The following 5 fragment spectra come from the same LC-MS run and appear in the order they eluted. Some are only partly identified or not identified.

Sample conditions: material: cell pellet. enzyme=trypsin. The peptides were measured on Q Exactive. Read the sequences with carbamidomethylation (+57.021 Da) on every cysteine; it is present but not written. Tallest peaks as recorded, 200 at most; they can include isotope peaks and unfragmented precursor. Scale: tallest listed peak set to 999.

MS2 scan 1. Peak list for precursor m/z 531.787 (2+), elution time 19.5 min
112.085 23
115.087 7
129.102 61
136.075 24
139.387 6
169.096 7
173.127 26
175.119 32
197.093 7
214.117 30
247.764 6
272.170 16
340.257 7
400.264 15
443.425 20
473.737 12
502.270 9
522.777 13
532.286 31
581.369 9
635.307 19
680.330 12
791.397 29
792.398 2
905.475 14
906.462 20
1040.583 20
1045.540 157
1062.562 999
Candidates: {"IYGTAERPR": 0.90}
Marked peaks: 175.12: y1, 272.17: y2, 635.31: b6, 791.40: b7, 522.78: parent-H2O++, 1062.56: parent, 112.09: imm R-NH3, 136.08: imm Y, 792.40: b7 13C

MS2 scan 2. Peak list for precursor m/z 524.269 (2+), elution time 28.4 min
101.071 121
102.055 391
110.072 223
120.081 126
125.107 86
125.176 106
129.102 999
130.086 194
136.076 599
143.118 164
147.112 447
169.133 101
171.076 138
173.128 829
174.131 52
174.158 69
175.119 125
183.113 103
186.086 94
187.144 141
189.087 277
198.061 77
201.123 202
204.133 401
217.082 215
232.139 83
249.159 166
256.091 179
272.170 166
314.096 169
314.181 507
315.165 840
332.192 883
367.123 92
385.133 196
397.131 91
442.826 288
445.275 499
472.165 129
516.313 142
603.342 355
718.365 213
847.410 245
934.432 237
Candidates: {"LSEDSALQGK": 0.50, "LSEDSAIQGK": 0.50}
Marked peaks under the best match: 147.11: y1, 204.13: y2, 332.19: y3, 445.28: y4, 516.31: y5, 603.34: y6, 718.37: y7, 847.41: y8, 934.43: y9, 201.12: b2, 129.10: y1-H2O, 130.09: y1-NH3, 314.18: y3-H2O, 315.17: y3-NH3, 183.11: b2-H2O, 173.13: a2, 186.09: internal QG, 189.09: internal SE-CO, 217.08: internal SE, 101.07: imm Q, 102.06: imm E, 174.13: a2 13C

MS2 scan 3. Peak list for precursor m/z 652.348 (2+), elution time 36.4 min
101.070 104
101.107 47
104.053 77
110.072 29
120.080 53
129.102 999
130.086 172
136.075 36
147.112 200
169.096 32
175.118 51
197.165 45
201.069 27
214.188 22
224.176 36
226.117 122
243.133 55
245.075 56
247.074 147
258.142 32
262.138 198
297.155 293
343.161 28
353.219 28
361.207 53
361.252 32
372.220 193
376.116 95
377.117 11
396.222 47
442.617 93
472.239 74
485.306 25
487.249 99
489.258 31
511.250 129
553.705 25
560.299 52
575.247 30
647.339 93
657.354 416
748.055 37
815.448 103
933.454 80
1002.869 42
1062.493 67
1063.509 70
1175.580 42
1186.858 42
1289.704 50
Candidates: {"KLEEFPAQVDK": 0.99}
Marked peaks: 147.11: y1, 262.14: y2, 361.21: y3, 489.26: y4, 560.30: y5, 657.35: y6, 933.45: y8, 1062.49: y9, 1175.58: y10, 647.34: b5, 472.24: b8++, 129.10: y1-H2O, 130.09: y1-NH3, 224.18: b2-H2O, 353.22: b3-H2O, 101.11: a1, 214.19: a2, 297.16: internal PAQ, 343.16: internal QVD, 396.22: internal PAQV, 511.25: internal PAQVD, 101.07: imm Q, 120.08: imm F

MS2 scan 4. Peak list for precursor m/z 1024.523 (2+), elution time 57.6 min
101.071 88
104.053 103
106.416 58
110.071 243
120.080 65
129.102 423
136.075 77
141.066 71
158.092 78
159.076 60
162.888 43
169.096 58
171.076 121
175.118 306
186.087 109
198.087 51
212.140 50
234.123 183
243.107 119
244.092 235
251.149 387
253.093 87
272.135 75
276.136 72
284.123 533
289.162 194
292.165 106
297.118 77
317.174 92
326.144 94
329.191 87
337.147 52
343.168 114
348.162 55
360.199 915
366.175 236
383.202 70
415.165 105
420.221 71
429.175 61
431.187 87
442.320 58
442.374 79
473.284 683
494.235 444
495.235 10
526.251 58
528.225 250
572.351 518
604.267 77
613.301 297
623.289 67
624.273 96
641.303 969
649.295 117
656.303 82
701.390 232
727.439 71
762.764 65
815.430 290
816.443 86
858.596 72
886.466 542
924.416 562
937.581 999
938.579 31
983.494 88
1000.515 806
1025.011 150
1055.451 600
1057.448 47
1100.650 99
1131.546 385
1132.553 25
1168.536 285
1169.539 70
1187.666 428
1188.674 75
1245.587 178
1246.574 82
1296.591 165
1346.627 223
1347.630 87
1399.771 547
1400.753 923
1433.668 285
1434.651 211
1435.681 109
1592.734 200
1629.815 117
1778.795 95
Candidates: {"YKQDNPDSYPLTILAGPR": 0.98}
Marked peaks: 175.12: y1, 329.19: y3, 727.44: y7, 937.58: y9, 1100.65: y10, 1187.67: y11, 1399.77: y13, 292.17: b2, 420.22: b3, 649.30: b5, 158.09: y1-NH3, 383.20: y4-NH3, 101.07: imm Q, 136.08: imm Y, 938.58: y9 13C, 1188.67: y11 13C
Probably mixed in: LHDQFPADMIQGGAGTSTNMNANEVIANR (3+), giving 251.15: b2, 289.16: y2, 360.20: y3, 366.18: b3, 473.28: y4, 494.24: b4, 572.35: y5, 641.30: b5, 701.39: y6, 815.43: y7, 886.47: y8, 924.42: b8, 1000.52: y9, 1168.54: b10, 1433.67: y13

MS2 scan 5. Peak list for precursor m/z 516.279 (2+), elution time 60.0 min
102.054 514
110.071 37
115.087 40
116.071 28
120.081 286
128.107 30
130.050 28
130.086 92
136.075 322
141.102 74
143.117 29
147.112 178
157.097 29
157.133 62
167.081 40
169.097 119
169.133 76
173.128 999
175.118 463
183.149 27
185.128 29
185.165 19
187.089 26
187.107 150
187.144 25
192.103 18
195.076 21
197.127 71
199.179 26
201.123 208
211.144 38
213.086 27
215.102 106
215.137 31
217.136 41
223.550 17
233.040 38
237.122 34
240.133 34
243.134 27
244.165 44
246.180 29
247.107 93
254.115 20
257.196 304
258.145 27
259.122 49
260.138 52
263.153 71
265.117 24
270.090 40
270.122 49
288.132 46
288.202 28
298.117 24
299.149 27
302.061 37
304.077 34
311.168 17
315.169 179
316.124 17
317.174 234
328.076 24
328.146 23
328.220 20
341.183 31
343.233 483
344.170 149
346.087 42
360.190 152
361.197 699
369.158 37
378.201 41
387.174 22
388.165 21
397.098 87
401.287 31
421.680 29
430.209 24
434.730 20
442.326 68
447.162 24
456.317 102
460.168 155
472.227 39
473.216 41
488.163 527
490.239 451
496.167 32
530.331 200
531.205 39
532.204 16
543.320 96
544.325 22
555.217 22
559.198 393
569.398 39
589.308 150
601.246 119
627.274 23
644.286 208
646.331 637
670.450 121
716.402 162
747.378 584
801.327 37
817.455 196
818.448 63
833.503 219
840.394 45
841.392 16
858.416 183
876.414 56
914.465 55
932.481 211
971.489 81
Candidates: {"VDTWELLR": 0.90}
Marked peaks: 175.12: y1, 288.20: y2, 401.29: y3, 530.33: y4, 716.40: y5, 817.46: y6, 932.48: y7, 215.10: b2, 914.47: y7-H2O, 187.11: a2, 102.05: imm E